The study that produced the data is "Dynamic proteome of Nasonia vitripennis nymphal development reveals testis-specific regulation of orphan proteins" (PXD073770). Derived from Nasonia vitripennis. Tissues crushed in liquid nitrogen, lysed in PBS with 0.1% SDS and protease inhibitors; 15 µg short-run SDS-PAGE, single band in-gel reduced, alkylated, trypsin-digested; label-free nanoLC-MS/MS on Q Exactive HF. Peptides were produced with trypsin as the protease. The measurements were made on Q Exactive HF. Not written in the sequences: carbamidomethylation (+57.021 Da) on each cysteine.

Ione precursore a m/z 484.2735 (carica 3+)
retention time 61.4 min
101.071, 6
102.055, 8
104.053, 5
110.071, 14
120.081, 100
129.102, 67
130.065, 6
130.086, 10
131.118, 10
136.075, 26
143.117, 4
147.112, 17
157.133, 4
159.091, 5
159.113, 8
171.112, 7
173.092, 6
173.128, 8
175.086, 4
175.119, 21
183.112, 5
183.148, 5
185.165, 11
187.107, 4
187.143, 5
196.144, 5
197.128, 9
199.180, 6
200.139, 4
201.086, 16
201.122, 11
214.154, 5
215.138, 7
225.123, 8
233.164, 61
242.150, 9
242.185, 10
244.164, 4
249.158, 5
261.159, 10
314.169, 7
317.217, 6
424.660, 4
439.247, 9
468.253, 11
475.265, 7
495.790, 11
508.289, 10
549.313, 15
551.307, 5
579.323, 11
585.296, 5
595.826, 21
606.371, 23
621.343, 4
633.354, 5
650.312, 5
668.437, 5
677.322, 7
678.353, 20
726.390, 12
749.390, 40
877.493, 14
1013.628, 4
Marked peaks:
175.12	y1 +R
549.31	y5
678.35	y6 +E
749.39	y7 +A
877.49	y8 +K
439.25	y8^2+
495.79	y9^2+ +L
595.83	y11^2+ +AE
261.16	b2 +FI
475.27	y4-NH3
551.31	y10-H2O^2+
233.16	a2
173.09	internal AE-CO
200.14	internal KA
201.09	internal AE
242.19	internal LK
314.17	internal IAE
102.06	imm E
120.08	imm F
Best match: FIAELKAEGVFAR (prob. 0.99)
Modified residues: none
Elemental formula: C68H107N17O18
Share of listed intensity explained: 48%
Organism: Nasonia vitripennis
Observed mass: 1449.799 Da
Stretches of unproven order: F1-I2, A3-E4, G9-A12